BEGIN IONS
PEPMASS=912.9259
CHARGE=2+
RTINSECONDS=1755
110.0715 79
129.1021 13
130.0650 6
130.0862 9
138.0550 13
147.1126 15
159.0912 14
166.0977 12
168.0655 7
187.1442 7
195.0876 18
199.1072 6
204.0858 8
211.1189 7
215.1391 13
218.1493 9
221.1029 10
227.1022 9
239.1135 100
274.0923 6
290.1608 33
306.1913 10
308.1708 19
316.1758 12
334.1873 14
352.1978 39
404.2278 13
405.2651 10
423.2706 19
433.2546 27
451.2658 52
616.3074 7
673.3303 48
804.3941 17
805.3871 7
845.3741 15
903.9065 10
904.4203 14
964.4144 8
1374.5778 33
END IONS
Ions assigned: [(147.1126, "y1 +K"), (218.1493, "y2 +A"), (404.2278, "y3 +W"), (616.3074, "y5 +PD"), (673.3303, "y6 +G"), (845.3741, "y8 +GN[Deamidated]"), (1374.5778, "y13"), (239.1135, "b2 +HT"), (352.1978, "b3 +I"), (451.2658, "b4 +V"), (129.1021, "y1-H2O"), (130.0862, "y1-NH3"), (221.1029, "b2-H2O"), (334.1873, "b3-H2O"), (433.2546, "b4-H2O"), (211.1189, "a2"), (423.2706, "a4"), (187.1442, "internal TI-CO"), (199.1072, "internal PE-CO"), (215.1391, "internal TI"), (227.1022, "internal PE"), (110.0715, "immonium H"), (159.0912, "immonium W")]
Candidates:
  HTIVPESTDGN[Deamidated]GPDWAK: firm
PTMs: deamidation on N11; Theoretical neutral mass: 1823.8326 Da; Error: +2.5 ppm; Share of listed intensity explained: 72%; Bond coverage: 9 of 16; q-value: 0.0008; Measured neutral mass: 1823.837 Da

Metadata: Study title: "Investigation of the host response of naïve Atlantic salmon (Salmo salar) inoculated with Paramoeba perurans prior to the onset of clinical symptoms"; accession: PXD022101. The biological material was derived from Salmo salar. Experimental condition: material: blood serum. For digestion, trypsin was used. MS/MS on Q Exactive, fragmentation by HCD.